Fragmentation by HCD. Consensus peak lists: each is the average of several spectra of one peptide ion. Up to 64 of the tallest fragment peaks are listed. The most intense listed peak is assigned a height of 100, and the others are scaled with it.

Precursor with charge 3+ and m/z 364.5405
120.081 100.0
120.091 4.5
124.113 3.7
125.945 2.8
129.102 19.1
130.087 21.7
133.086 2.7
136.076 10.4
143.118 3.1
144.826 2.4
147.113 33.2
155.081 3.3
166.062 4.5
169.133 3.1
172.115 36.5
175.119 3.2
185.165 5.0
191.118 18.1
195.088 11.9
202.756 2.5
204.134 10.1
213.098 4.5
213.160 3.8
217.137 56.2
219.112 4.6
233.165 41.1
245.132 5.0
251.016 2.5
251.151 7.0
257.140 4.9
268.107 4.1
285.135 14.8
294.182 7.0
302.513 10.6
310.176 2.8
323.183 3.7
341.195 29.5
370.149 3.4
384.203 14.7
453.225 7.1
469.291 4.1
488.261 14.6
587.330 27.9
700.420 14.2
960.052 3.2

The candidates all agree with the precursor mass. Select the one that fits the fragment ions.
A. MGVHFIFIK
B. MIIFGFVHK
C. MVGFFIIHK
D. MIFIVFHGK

Option D. The b and y ion matches total 3 for A, 3 for B, 1 for C and 7 for D.

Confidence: firm, 99%
Ions assigned: F immonium (120.081), y1-H2O (129.102), y1-NH3 (130.087), y1 (147.113), int. IV-CO (185.165), int. HG (195.088), y2 (204.134), int. IV (213.160), a2 (217.137), b2 (245.132), int. FH-CO (257.140), int. FH (285.135), y3-H2O (323.183), y3 (341.195), int. VFH (384.203), y4 (488.261), y5 (587.330), y6 (700.420)